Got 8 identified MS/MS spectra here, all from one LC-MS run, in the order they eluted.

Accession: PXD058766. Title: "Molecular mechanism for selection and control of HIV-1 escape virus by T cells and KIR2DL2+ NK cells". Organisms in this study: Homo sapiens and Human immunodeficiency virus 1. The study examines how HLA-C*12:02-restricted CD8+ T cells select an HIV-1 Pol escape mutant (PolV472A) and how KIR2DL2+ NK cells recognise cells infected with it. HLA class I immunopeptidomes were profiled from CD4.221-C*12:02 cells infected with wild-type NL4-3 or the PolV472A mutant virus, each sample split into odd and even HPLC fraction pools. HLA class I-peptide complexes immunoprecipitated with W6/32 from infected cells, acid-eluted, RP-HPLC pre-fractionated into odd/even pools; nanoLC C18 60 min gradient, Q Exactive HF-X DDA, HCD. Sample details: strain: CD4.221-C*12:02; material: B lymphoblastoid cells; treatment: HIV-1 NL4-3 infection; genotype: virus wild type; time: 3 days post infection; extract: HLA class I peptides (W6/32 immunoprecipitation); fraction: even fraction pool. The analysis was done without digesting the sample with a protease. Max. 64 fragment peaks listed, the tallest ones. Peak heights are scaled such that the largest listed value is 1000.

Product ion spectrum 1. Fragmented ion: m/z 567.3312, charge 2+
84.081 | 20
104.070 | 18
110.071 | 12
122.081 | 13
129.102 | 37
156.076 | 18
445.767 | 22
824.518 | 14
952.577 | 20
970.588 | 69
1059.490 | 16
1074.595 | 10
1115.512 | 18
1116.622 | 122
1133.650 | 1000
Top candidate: RARKLAQQY (confidence 90%)
Molecular formula: C49H84N18O13 | Cleavages seen: 2 of 8 | Protein match: Proteasome subunit alpha type-2 (PSMA2, P25787) | Protein's organism: Homo sapiens
Peak assignments: Imm-K-NH3 at 84.081, b7 at 824.518, b8 at 952.577, precursor at 1133.650

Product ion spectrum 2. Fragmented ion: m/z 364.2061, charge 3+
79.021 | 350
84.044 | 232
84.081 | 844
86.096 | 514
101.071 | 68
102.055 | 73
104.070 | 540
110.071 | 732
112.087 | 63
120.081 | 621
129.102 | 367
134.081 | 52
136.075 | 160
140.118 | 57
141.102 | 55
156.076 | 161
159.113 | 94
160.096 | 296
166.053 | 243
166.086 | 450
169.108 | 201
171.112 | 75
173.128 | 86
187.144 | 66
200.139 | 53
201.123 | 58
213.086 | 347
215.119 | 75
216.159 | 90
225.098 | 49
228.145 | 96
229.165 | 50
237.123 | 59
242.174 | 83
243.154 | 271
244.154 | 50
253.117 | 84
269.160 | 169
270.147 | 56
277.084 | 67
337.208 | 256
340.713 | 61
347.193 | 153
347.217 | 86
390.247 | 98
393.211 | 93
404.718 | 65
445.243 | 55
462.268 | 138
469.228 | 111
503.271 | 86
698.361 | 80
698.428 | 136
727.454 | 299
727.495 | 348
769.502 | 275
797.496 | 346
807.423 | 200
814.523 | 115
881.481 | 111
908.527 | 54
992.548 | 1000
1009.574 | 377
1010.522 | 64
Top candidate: KARQLTVQM[Oxidation] (confidence 90%)
Molecular formula: C45H83N15O14S | Cleavages seen: 4 of 8 | Protein match: Nucleosome assembly protein 1-like 1 (NAP1L1, P55209) | Protein's organism: Homo sapiens
Peak assignments: Imm-Q-NH3 at 84.044, Imm-K-NH3 at 84.081, Imm-L/I at 86.096, Imm-Q at 101.071, y1-CH4SO at 102.055, Imm-R-NH3 at 112.087, y1 at 166.053, b2 at 200.139, y2-NH3 at 277.084, b6-H2O²⁺ at 340.713, b7-H2O²⁺ at 390.247, b6 at 698.428, a7 at 769.502, b7 at 797.496, b8-NH3 at 908.527

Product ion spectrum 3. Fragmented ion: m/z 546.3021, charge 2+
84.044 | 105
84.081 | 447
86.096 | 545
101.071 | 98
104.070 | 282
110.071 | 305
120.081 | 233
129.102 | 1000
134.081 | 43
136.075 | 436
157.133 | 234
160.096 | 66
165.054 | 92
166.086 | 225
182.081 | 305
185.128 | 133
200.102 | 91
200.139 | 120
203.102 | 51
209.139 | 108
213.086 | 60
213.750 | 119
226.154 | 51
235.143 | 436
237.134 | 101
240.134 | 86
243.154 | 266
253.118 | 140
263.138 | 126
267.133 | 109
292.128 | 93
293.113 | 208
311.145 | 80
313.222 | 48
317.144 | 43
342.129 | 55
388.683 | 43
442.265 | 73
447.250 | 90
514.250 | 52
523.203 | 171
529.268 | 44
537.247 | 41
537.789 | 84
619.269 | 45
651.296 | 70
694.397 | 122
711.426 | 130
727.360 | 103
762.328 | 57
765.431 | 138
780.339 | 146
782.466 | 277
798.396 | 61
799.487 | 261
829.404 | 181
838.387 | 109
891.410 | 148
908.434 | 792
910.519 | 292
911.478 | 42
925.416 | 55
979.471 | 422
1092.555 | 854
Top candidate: KARNLQAQY (confidence 98%)
Molecular formula: C47H78N16O14 | Cleavages seen: 4 of 8 | Protein match: Vacuolar protein sorting-associated protein 33B (VPS33B, Q9H267) | Protein's organism: Homo sapiens
Peak assignments: Imm-Q-NH3 at 84.044, Imm-K-NH3 at 84.081, Imm-L/I at 86.096, Imm-Q at 101.071, Imm-Y at 136.075, y1 at 182.081, b2 at 200.139, y2-H2O at 292.128, y2-NH3 at 293.113, b8-NH3²⁺ at 447.250, precursor-NH3²⁺ at 537.789, b6-NH3 at 694.397, b6 at 711.426, b7-NH3 at 765.431, b7 at 782.466, b8 at 910.519

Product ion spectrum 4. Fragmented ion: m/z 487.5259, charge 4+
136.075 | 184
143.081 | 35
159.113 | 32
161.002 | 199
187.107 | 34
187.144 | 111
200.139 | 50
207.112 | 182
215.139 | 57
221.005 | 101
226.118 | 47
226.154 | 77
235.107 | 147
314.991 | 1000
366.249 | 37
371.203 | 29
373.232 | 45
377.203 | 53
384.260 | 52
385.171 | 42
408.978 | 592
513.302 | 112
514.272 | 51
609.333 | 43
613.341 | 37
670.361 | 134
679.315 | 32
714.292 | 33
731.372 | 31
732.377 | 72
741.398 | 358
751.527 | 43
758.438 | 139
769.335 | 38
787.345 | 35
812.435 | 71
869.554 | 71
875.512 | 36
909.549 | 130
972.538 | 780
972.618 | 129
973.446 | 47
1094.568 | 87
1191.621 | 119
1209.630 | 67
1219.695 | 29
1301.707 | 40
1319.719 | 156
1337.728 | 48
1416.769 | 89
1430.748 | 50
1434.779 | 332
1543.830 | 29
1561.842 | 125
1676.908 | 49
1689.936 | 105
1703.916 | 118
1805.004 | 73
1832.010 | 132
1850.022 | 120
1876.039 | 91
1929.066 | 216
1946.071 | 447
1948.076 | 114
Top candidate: AAKLEPKSFKHTHIDKP (confidence 99%)
Molecular formula: C89H143N25O24 | Cleavages seen: 10 of 16 | Protein match: Transmembrane 9 superfamily member 2 (TM9SF2, Q99805) | Protein's organism: Homo sapiens
Peak assignments: b2 at 143.081, y2-H2O at 226.154, b4-H2O at 366.249, b4 at 384.260, b5 at 513.302, int. FKHT at 514.272, y5 at 609.333, y10-H2O at 1191.621, y10 at 1209.630, b11-H2O at 1219.695, y11-H2O at 1319.719, y11 at 1337.728, y12-H2O at 1416.769, y12 at 1434.779, y14 at 1676.908, b15 at 1703.916, y15 at 1805.004, b16 at 1832.010, y16 at 1876.039

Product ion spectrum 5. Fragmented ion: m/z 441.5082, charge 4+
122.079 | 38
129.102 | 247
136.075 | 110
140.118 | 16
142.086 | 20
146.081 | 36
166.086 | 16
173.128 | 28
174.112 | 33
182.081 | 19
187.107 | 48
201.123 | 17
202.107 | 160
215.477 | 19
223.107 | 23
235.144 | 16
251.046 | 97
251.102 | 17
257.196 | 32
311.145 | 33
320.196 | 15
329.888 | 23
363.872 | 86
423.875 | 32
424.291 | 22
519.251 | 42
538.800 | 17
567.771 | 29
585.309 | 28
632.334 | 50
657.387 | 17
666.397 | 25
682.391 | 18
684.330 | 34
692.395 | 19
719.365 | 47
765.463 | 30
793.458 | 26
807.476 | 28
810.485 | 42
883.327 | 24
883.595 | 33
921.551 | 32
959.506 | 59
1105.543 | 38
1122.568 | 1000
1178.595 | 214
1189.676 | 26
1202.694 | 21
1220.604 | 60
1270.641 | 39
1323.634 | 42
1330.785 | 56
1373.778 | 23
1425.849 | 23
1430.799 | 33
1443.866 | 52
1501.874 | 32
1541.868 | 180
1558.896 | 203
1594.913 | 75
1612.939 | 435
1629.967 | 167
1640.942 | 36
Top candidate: KKKYYVKTYKIDVS (confidence 90%)
Molecular formula: C84H135N19O22 | Cleavages seen: 6 of 13 | Protein match: Neuropilin-1 (NRP1, O14786) | Protein's organism: Homo sapiens
Peak assignments: b2²⁺ at 129.102, Imm-Y at 136.075, y2-H2O at 187.107, b2 at 257.196, b10-NH3²⁺ at 657.387, b6-NH3 at 793.458, b6 at 810.485, b7-NH3 at 921.551, b9 at 1202.694, b10 at 1330.785, b11-H2O at 1425.849, b11 at 1443.866, b12-NH3 at 1541.868, b12 at 1558.896, b13-NH3 at 1640.942

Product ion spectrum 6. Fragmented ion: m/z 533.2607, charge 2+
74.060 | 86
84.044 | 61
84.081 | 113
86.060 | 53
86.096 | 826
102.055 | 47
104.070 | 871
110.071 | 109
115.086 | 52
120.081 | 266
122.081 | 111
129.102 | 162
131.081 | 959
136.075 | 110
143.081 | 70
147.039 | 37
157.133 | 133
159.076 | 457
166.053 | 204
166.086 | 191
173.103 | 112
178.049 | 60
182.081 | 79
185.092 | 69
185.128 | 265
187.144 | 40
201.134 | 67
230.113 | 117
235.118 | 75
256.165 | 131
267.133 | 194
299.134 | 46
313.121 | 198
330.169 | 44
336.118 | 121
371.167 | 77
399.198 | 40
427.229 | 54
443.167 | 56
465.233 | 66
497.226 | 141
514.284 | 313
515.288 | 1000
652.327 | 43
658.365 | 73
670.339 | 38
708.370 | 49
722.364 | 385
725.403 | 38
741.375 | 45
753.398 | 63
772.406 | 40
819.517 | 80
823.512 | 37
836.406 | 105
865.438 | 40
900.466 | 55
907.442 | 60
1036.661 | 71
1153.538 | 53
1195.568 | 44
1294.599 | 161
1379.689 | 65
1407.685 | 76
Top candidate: SAANPRGVFM[Oxidation] (confidence 99%)
Molecular formula: C45H72N14O14S | Cleavages seen: 5 of 9 | Protein match: Valine--tRNA ligase (VARS1, P26640) | Protein's organism: Homo sapiens
Peak assignments: y1-CH4SO at 102.055, Imm-F at 120.081, a2 at 131.081, b2 at 159.076, y1 at 166.053, b3 at 230.113, y2 at 313.121, y6-CH4SO at 658.365, y6 at 722.364, a8 at 725.403, b8 at 753.398, y7-CH4SO at 772.406, y7 at 836.406, b9 at 900.466, y8 at 907.442

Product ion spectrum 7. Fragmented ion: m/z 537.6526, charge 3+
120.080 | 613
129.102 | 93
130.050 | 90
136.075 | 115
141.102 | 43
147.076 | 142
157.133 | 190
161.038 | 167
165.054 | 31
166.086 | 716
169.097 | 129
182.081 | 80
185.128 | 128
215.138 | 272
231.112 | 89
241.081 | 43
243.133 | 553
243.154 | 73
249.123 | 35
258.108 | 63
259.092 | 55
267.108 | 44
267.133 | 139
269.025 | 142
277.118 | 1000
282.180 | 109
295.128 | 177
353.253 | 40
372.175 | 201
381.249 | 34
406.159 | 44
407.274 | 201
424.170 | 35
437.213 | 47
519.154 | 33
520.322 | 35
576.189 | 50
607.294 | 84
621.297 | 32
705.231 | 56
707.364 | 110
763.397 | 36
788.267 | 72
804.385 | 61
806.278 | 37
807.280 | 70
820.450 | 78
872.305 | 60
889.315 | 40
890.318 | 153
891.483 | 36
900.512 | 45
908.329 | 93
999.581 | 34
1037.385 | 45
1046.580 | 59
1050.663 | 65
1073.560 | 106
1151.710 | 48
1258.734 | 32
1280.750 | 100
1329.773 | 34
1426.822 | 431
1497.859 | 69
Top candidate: IAPALVSKKLNVTEQ (confidence 90%)
Molecular formula: C72H127N19O22 | Cleavages seen: 6 of 14 | Protein match: Alpha-enolase (ENO1, P06733) | Protein's organism: Homo sapiens
Peak assignments: y1-NH3 at 130.050, y1 at 147.076, a2 at 157.133, b2 at 185.128, y2-H2O at 258.108, y2-NH3 at 259.092, b3 at 282.180, y9 at 1046.580, y11 at 1258.734, y12 at 1329.773, y13 at 1426.822, y14 at 1497.859

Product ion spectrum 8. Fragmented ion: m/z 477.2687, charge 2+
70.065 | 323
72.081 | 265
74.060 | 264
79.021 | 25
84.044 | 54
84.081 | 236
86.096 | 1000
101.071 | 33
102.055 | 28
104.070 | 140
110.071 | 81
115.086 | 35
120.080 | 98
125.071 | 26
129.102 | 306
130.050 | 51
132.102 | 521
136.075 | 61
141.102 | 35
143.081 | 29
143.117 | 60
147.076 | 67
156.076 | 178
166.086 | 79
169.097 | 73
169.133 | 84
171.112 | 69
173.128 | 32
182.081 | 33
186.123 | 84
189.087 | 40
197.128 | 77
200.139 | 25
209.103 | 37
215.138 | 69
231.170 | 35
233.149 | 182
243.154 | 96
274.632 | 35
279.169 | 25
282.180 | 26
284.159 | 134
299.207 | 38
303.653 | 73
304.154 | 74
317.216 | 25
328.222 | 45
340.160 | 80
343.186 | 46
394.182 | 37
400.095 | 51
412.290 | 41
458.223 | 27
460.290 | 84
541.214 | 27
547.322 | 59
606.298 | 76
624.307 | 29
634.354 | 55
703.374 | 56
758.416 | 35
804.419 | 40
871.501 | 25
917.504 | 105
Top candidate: KAFISSSTL (confidence 98%)
Molecular formula: C43H72N10O14 | Cleavages seen: 6 of 8
Peak assignments: Imm-T at 74.060, Imm-K-NH3 at 84.081, Imm-L/I at 86.096, Imm-F at 120.080, y1 at 132.102, b2 at 200.139, y2-H2O at 215.138, y2 at 233.149, b4 at 460.290, b5 at 547.322, b6 at 634.354, b7-H2O at 703.374, b8-H2O at 804.419